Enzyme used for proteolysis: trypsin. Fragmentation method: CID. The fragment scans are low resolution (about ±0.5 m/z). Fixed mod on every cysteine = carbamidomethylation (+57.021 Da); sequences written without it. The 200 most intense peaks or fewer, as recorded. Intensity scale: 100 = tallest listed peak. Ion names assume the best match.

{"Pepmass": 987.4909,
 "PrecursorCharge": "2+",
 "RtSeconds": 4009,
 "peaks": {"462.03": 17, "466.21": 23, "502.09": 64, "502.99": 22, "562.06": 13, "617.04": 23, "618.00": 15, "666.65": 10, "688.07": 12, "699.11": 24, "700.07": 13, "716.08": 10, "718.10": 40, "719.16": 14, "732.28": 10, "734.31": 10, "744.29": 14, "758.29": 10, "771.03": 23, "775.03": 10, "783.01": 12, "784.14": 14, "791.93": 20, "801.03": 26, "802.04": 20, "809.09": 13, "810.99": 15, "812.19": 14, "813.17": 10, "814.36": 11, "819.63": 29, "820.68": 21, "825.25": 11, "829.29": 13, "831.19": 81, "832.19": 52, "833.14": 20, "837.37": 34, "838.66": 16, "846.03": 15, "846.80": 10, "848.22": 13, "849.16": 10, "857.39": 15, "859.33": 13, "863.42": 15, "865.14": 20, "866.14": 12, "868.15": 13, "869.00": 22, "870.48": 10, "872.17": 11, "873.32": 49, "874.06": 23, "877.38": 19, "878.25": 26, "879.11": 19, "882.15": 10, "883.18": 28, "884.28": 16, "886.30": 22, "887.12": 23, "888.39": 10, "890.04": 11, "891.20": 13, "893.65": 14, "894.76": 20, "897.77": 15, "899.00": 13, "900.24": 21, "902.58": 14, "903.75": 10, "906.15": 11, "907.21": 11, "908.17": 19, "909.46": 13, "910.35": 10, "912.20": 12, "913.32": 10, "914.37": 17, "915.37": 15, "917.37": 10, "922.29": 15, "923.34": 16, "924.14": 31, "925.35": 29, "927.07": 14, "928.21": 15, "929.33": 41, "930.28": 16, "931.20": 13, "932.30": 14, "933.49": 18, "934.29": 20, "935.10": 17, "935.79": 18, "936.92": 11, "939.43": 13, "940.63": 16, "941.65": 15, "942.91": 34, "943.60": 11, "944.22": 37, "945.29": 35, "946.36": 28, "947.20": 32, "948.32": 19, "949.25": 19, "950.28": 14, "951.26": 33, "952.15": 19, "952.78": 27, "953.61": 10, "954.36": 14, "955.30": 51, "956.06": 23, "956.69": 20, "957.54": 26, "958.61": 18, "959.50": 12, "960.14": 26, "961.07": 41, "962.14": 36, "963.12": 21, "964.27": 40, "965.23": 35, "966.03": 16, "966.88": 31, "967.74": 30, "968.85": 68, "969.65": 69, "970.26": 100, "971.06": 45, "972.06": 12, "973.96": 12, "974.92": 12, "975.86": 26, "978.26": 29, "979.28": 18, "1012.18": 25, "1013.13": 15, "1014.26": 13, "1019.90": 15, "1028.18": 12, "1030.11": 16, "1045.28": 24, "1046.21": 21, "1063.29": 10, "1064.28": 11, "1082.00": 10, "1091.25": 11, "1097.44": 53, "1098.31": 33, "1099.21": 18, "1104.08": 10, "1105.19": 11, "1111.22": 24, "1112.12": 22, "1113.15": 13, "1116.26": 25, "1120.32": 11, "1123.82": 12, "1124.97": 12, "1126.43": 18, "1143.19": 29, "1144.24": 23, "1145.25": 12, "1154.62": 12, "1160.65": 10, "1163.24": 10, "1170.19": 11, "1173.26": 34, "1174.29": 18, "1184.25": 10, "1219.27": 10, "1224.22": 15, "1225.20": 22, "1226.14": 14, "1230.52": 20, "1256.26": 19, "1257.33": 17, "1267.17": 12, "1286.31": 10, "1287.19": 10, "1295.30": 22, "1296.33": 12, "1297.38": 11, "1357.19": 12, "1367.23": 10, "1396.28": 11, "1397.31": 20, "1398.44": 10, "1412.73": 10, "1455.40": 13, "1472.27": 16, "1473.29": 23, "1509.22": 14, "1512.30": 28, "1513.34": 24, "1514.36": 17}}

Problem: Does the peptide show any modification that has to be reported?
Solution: Yes: oxidation on M2.

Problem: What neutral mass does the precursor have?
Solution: 1972.967 Da, i.e. (m/z − 1.00728) × 2.

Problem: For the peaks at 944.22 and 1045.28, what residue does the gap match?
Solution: The gap equals 101.06 and corresponds to threonine (T), which has a residue mass of 101.05.

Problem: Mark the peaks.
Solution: 502.09 (y4), 617.04 (y5 +D), 718.10 (y6 +T), 831.19 (y7 +L), 944.22 (y8 +I), 1045.28 (y9 +T), 1173.26 (y10 +Q), 462.03 (b4), 688.07 (b6 +PE), 801.03 (b7 +I), 929.33 (b8 +Q), 784.14 (b7-NH3), 978.26 (parent-H2O 2+), 502.99 (y4 M+1), 719.16 (y6 M+1), 832.19 (y7 M+1), 930.28 (b8 M+1), 1174.29 (y10 M+1)

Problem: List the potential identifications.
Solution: AM(ox)QDPEIQTILTDPVMR
Confidence in the match: 0.99
Could also be: -

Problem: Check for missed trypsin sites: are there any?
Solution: Zero missed sites.